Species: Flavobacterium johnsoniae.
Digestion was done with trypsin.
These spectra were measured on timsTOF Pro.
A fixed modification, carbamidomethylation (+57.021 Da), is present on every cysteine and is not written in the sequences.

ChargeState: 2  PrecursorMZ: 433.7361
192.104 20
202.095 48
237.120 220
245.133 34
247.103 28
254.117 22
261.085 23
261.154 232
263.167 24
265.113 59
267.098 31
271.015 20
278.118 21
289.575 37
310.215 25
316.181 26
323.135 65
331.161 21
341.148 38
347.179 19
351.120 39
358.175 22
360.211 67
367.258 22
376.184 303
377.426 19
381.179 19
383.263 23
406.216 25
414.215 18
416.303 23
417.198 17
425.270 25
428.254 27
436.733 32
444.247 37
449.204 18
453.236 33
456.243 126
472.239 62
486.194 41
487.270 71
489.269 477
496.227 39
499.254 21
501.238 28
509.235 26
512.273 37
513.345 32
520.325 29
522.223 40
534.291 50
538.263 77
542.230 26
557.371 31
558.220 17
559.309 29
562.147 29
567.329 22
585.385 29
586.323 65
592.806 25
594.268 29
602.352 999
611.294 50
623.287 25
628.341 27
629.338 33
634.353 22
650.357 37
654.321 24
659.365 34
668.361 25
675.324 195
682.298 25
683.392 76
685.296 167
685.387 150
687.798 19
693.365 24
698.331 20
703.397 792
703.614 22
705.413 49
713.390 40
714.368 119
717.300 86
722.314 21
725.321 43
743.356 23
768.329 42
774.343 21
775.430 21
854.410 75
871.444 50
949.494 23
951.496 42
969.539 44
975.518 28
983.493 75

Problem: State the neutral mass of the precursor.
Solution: 865.458 Da, which is the difference m/z − 1.00728 multiplied by 2.

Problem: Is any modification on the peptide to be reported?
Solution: No modification to report.

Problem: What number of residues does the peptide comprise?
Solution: Peptide length = 7 residues.

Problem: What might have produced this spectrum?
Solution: YTLLDNK
Chance of being right: 98%
Close rivals: none

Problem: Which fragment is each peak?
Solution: y2 = 261.15, y3 = 376.18, y4 = 489.27, y4++ = 245.13, y5 = 602.35, y6 = 703.40, b2 = 265.11, y3-H2O = 358.18, y4-NH3 = 472.24, y6-H2O = 685.39, b2-H2O = 247.10, a2 = 237.12, internal-LLDN = 456.24